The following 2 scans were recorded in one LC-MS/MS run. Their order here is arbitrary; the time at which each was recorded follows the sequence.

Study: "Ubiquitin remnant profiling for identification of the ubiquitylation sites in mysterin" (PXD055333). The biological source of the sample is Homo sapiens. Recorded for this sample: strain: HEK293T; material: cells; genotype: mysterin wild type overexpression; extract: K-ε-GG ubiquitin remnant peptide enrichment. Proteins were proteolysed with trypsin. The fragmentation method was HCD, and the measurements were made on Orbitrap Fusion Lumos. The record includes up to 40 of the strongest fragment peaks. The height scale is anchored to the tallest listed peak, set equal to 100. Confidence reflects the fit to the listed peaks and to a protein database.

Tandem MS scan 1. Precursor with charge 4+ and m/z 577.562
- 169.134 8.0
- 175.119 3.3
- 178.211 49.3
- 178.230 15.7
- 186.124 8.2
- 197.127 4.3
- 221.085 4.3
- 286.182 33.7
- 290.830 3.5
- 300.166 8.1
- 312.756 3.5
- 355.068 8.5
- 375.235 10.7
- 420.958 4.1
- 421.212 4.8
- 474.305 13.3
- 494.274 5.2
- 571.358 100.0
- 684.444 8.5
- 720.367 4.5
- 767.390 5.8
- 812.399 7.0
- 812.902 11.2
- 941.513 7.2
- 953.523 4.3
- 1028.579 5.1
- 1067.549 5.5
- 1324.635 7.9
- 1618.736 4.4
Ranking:
1. GKNPPPEFAK(+114.04)VSPC(+57.02)LPVLSR | almost certain, 98%
Interpreted peaks: 571.36 (y5), 286.18 (y5(2+)), 474.31 (y4), 812.90 (b14(2+)+i), 375.24 (y3), 684.44 (y6), 186.12 (b2), 300.17 (b3), 169.13 (internal PV-CO), 941.51 (y8), 812.40 (b14(2+)), 494.27 (b5), 720.37 (b7), 197.13 (internal PV), 175.12 (y1)
RT (min): 69.1

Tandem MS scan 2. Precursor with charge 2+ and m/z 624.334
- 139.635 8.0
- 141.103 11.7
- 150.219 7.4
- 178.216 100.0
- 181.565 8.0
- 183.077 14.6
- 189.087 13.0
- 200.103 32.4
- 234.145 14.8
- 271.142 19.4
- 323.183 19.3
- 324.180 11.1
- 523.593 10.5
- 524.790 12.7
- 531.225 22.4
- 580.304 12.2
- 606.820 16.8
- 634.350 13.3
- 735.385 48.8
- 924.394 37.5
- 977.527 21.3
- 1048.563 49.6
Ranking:
1. AQAK(+114.04)TASELSK | almost certain, 99%
Interpreted peaks: 1048.56 (y9), 735.39 (y7), 200.10 (b2), 977.53 (y8), 271.14 (b3), 234.15 (y2), 183.08 (b2-NH3), 634.35 (y6), 524.79 (y9(2+)), 580.30 (y10-NH3(2+))
RT (min): 31.9